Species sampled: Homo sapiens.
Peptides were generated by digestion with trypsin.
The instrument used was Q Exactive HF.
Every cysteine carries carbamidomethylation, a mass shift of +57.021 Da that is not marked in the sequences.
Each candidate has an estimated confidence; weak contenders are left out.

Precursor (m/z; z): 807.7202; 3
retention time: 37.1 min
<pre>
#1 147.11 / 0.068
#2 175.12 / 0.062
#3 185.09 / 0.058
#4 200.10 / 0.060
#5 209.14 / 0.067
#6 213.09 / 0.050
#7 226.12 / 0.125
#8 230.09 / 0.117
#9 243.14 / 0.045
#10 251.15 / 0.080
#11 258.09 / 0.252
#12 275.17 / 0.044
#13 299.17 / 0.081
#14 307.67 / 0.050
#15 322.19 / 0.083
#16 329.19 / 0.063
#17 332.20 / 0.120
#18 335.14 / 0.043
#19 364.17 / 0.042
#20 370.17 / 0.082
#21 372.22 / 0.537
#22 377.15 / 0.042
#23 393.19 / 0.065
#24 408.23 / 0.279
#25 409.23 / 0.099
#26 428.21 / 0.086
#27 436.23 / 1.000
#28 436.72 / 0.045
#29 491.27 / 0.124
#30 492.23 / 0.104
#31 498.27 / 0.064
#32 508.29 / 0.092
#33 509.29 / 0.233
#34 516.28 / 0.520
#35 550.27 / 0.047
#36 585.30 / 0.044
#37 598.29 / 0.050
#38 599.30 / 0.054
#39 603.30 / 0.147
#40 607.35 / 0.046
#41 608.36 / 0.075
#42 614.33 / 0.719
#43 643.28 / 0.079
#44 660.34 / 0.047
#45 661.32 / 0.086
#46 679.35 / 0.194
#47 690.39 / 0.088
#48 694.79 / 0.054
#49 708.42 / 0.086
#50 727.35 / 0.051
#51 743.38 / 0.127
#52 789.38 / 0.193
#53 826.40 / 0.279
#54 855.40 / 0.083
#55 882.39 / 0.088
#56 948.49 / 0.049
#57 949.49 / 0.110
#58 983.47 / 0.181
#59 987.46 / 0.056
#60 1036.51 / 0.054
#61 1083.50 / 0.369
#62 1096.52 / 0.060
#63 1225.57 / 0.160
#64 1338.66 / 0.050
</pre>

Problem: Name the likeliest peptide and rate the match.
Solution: PLHSYEQQLELPCPDPSTPGR, almost certain, 99%

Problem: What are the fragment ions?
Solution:
y1 175.12
y3 329.19
y6 614.33
y6++ 307.67
y8 826.40
y10 1083.50
b5 598.29
b6 727.35
b6++ 364.17
b7 855.40
b7++ 428.21
b8 983.47
b8++ 492.23
b10 1225.57
b11 1338.66
b11-NH3++ 661.32
b13-H2O++ 789.38
b17-H2O++ 987.46

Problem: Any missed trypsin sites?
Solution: None were missed.

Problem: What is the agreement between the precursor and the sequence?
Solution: Error -1.8 ppm vs. calculated m/z 807.7216.